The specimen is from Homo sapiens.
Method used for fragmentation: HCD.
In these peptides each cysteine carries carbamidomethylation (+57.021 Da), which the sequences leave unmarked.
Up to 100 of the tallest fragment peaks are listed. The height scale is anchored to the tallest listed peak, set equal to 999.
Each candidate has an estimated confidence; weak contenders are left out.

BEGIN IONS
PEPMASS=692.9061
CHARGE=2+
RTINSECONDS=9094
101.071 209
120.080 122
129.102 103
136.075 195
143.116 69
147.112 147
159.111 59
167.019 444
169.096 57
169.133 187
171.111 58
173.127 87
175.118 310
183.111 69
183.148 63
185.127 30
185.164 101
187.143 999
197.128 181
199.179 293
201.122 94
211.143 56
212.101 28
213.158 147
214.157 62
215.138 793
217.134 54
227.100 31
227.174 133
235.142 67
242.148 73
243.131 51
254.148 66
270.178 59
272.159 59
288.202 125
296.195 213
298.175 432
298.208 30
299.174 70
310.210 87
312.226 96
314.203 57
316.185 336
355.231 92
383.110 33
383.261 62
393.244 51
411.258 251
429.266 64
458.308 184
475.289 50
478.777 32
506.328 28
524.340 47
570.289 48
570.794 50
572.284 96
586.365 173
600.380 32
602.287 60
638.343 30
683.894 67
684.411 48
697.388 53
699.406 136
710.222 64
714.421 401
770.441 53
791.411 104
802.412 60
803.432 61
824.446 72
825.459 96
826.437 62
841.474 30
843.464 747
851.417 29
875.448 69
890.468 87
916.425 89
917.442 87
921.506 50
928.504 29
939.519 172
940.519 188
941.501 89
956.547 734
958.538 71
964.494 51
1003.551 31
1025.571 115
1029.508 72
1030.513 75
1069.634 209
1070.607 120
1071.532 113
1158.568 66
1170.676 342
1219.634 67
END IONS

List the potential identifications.
TLTLLEQQGLIR 99%

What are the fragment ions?
101.071 imm(Q); 143.116 internal GL-CO; 171.111 internal GL; 175.118 y1; 187.143 a2; 197.128 b2-H2O; 199.179 internal LL-CO; 215.138 b2; 227.174 internal LL; 243.131 internal LE; 288.202 y2; 298.175 b3-H2O; 316.185 b3; 411.258 b4-H2O; 429.266 b4; 458.308 y4; 478.777 y8²⁺; 524.340 b5-H2O; 586.365 y5; 697.388 y6-NH3; 714.421 y6; 825.459 y7-H2O; 826.437 y7-NH3; 843.464 y7; 939.519 y8-NH3; 940.519 y8-NH3 13C; 956.547 y8; 1069.634 y9; 1170.676 y10

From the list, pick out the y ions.
y1, y2, y4, y5, y6, y7, y8, y9 and y10.

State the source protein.
Phosphoenolpyruvate carboxykinase [GTP], mitochondrial (PCK2, Q16822), residues 73 to 84.

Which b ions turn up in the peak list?
b2, b3 and b4.

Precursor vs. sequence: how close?
Calculated m/z 692.9116 implies an error of -7.9 ppm.